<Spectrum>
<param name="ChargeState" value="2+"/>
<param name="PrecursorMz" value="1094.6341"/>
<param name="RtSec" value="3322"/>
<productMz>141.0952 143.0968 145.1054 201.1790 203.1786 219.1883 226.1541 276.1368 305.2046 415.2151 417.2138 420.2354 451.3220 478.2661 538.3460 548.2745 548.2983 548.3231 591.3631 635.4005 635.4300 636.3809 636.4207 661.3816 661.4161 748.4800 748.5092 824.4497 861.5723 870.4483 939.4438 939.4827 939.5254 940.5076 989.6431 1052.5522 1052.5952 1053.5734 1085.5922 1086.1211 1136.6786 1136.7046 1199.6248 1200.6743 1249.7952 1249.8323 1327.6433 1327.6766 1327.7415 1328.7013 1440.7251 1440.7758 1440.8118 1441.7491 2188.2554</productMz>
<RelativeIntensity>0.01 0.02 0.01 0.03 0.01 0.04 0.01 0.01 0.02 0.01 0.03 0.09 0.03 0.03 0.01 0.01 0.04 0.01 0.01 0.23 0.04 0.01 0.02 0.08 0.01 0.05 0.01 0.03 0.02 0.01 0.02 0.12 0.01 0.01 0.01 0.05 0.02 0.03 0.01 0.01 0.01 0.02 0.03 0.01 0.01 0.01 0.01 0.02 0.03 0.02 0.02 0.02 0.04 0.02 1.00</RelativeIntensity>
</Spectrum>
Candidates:
1. (itraq8)-DQIYDIFQLLPSK(itraq8): high, 99%
Modified residues: an iTRAQ 8-plex tag on the N-terminus and an iTRAQ 8-plex tag on K13
Elemental formula: C88[13C]14H162N22[15N]2O28
Calculated mass: 2187.2401 Da
Mass error: +6.2 ppm
Explained intensity: 75%
Bond coverage: 12 of 12
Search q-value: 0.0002
Order taken from the database: none
Fragment annotation:
420.2354  b1
451.3220  y1
538.3460  y2
548.2983  b2
635.4005  y3
661.3816  b3
748.4800  y4
824.4497  b4
861.5723  y5
939.4827  b5
989.6431  y6
1052.5522  b6
1086.1211  precursor-NH3++
1136.7046  y7
1199.6248  b7
1249.7952  y8
1327.6766  b8
1440.7758  b9
2188.2554  precursor

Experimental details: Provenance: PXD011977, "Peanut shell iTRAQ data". The sample originates from Arachis hypogaea. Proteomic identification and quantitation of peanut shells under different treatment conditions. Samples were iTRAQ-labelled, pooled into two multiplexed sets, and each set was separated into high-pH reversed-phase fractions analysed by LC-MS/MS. Sample conditions: run type: fraction series; material: shell; extract: high-pH reversed-phase peptide fraction; itraq channels: mixed treatment conditions. Peptides were produced with trypsin as the protease. Spectra from TripleTOF 5600.